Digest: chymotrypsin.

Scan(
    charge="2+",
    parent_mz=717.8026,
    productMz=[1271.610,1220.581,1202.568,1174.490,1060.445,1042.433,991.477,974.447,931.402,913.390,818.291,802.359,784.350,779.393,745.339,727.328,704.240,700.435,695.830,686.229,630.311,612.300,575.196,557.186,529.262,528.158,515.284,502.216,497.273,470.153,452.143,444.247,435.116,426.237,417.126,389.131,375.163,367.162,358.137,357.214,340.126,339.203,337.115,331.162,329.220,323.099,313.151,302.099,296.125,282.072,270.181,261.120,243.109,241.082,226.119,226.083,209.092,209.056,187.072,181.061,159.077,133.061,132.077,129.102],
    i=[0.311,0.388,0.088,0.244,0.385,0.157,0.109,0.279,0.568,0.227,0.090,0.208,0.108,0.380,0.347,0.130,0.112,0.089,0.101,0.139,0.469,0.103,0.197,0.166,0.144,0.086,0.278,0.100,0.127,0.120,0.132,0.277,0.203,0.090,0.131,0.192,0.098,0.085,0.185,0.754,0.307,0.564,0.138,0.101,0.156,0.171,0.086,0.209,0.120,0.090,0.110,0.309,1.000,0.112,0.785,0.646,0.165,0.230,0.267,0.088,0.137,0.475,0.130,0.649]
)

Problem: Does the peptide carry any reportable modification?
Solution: No, none.

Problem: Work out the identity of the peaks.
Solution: 133.06 (y1+ +N), 261.12 (y2+ +Q), 375.16 (y3+ +N), 357.21 (b3+ +DKI), 444.25 (b4+ +S), 515.28 (b5+ +A), 630.31 (b6+ +D), 745.34 (b7+ +D), 802.36 (b8+ +G), 931.40 (b9+ +E), 1060.45 (b10+ +E), 1174.49 (b11+ +N), 243.11 (y2-H2O+), 358.14 (y3-NH3+), 226.12 (b2-H2O+), 339.20 (b3-H2O+), 426.24 (b4-H2O+), 497.27 (b5-H2O+), 612.30 (b6-H2O+), 727.33 (b7-H2O+), 784.35 (b8-H2O+), 913.39 (b9-H2O+), 1042.43 (b10-H2O+), 329.22 (a3+), 159.08 (int SA), 187.07 (int AD), 302.10 (int ADD), 389.13 (int SADD), 417.13 (int DDGE)

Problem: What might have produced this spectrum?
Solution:
#1 DKISADDGEENQN, confident, 99%